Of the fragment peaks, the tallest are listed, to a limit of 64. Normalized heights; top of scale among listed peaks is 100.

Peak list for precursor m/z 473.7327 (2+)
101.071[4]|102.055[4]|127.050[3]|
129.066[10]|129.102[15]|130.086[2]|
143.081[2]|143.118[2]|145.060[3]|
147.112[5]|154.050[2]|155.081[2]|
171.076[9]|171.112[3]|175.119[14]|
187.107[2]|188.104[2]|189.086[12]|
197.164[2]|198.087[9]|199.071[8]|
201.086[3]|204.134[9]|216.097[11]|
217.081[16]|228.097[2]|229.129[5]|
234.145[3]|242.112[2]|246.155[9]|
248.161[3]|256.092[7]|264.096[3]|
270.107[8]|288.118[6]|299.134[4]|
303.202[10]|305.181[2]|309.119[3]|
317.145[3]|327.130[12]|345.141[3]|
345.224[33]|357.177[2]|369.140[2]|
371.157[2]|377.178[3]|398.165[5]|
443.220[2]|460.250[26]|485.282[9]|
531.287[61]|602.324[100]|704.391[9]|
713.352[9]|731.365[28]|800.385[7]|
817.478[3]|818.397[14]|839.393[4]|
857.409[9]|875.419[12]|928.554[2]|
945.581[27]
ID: AGSEAADVAR - 99%
PTMs: none; Molecular formula: C37H63N13O16; Monoisotopic mass: 945.4516 Da; Share of listed intensity explained: 76%; Bonds covered: 9 of 9; Precursor neutral mass: 945.451 Da; Order not shown by the fragments: none
Explained peaks: 101.07 = a2; 102.06 = imm E; 127.05 = internal-GS-H2O; 129.07 = b2; 143.08 = internal-AA; 143.12 = internal-VA-CO; 145.06 = internal-GS; 171.11 = internal-VA; 175.12 = y1; 188.10 = a3; 189.09 = internal-SE-CO; 198.09 = b3-H2O; 199.07 = internal-SE-H2O; 201.09 = internal-EA; 216.10 = b3; 217.08 = internal-SE; 229.13 = y2-NH3; 246.16 = y2; 270.11 = internal-SEA-H2O; 288.12 = internal-SEA; 317.15 = a4; 327.13 = b4-H2O; 345.14 = b4; 345.22 = y3; 357.18 = internal-AADV; 398.17 = b5-H2O; 443.22 = y4-NH3; 460.25 = y4; 531.29 = y5; 602.32 = y6; 713.35 = y7-H2O; 731.37 = y7; 800.39 = y8-H2O; 818.40 = y8; 857.41 = y9-H2O; 875.42 = y9

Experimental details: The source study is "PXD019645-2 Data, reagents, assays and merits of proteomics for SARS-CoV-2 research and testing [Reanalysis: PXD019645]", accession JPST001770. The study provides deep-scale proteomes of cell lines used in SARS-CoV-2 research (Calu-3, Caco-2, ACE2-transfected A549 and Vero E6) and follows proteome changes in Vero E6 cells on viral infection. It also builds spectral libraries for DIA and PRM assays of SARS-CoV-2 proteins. Protease used: trypsin. Source instrument: Orbitrap Fusion Lumos.